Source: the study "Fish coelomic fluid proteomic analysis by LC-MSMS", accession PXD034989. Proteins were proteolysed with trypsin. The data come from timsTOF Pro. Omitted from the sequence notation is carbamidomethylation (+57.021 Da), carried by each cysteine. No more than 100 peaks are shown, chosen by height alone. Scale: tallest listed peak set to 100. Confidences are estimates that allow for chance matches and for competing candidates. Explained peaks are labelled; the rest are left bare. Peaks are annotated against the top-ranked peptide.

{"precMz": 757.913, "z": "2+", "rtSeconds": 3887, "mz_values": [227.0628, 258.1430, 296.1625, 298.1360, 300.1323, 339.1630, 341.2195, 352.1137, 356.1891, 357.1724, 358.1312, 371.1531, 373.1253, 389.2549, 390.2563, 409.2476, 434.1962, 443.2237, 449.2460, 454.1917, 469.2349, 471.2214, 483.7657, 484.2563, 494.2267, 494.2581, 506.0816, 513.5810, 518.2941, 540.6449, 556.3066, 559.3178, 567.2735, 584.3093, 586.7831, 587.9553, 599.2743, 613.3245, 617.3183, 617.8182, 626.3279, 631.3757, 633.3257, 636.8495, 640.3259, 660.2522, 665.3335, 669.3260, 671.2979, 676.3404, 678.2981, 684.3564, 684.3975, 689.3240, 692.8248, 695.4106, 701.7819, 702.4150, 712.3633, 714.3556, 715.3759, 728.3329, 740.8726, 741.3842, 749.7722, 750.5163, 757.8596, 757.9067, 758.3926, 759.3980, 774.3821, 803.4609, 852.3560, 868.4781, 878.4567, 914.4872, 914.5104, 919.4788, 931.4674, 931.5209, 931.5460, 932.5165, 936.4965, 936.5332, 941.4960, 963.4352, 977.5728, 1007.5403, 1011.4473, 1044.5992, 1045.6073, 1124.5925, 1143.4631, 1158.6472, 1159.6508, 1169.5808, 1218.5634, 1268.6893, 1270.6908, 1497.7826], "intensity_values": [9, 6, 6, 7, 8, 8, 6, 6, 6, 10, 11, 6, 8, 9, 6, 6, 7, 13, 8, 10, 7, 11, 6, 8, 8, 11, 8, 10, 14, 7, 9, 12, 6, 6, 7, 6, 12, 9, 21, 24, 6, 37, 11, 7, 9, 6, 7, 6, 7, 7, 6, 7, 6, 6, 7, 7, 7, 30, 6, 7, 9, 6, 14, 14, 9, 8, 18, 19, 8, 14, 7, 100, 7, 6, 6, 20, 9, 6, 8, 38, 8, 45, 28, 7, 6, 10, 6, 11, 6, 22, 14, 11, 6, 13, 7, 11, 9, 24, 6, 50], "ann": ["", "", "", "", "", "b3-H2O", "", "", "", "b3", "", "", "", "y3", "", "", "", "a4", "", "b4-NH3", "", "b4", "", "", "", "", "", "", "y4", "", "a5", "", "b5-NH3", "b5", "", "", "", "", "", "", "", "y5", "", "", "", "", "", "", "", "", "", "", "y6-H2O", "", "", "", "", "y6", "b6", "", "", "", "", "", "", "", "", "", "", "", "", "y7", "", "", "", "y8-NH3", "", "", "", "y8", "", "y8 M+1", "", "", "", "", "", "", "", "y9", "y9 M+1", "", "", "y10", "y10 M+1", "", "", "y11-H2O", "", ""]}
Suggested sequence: IDQNLQTALELTR
Reliability: 0.99
Not ruled out: -
Mods: none
Calculated mass: 1513.8100 Da
Matched intensity: 39%
Bonds covered: 8 of 12
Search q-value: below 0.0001
Precursor neutral mass: 1513.811 Da